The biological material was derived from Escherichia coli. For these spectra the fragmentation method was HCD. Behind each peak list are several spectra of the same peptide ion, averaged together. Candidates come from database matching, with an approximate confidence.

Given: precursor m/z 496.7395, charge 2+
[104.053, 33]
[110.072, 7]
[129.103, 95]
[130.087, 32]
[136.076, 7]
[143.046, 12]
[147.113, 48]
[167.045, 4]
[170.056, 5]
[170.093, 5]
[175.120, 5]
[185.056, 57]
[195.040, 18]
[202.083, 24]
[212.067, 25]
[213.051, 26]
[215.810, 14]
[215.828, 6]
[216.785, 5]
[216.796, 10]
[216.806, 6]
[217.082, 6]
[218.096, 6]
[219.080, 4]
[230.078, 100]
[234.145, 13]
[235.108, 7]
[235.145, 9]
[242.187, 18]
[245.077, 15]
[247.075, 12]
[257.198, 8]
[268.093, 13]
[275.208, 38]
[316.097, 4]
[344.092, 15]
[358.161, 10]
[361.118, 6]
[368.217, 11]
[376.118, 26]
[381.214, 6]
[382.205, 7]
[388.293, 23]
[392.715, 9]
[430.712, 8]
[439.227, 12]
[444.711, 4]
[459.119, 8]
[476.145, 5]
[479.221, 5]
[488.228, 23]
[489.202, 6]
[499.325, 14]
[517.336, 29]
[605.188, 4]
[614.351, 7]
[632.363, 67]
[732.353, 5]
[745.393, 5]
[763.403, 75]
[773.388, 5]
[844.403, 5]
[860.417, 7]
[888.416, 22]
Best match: DNMDELKK
Match probability: 90%
Modifications: none | Theoretical neutral mass: 991.4644 Da | Intensity explained: 75% | Bond coverage: 7 of 7
Ions assigned: 104.053 -> Imm-M, 129.103 -> y1-H2O, 130.087 -> y1-NH3, 147.113 -> y1, 202.083 -> a2, 212.067 -> b2-H2O, 213.051 -> b2-NH3, 217.082 -> internal-DE-CO, 219.080 -> internal-MD-CO, 230.078 -> b2, 242.187 -> internal-LK, 245.077 -> internal-DE, 247.075 -> internal-MD, 257.198 -> y2-H2O, 275.208 -> y2, 344.092 -> b3-NH3, 358.161 -> internal-DEL, 361.118 -> b3, 376.118 -> internal-MDE, 382.205 -> y6²⁺, 388.293 -> y3, 430.712 -> y7-NH3²⁺, 439.227 -> y7²⁺, 459.119 -> b4-NH3, 476.145 -> b4, 488.228 -> precursor-NH3²⁺, 489.202 -> internal-MDEL, 499.325 -> y4-H2O, 517.336 -> y4, 605.188 -> b5, 614.351 -> y5-H2O, 632.363 -> y5, 745.393 -> y6-H2O, 763.403 -> y6, 860.417 -> y7-NH3